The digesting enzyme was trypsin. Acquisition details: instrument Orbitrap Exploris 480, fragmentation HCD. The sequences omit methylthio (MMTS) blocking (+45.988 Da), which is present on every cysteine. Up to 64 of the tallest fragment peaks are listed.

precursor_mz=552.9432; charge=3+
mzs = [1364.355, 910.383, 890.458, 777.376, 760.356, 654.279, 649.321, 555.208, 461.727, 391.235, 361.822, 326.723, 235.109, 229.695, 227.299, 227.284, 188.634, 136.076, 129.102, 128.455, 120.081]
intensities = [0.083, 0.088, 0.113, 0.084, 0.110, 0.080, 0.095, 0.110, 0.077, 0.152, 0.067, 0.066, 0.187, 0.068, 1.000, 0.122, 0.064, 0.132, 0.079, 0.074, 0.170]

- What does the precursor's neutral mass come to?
  1655.808 Da, found by subtracting 1.00728 from the m/z and multiplying the difference by 3.

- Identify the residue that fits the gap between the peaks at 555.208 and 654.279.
  Spacing 99.071 -> valine (V), residue mass 99.068.

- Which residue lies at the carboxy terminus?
  It is lysine (K).

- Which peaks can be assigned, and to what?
  391.235 y3+ +PFK
649.321 y5+ +EE
777.376 y6+ +Q
890.458 y7+ +L
555.208 b4+
654.279 b5+ +V
129.102 y1-H2O+
760.356 y6-NH3+
235.109 a2+
120.081 immonium F
136.076 immonium Y

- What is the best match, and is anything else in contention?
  {"DFYEVILQEEPFK": "99%"}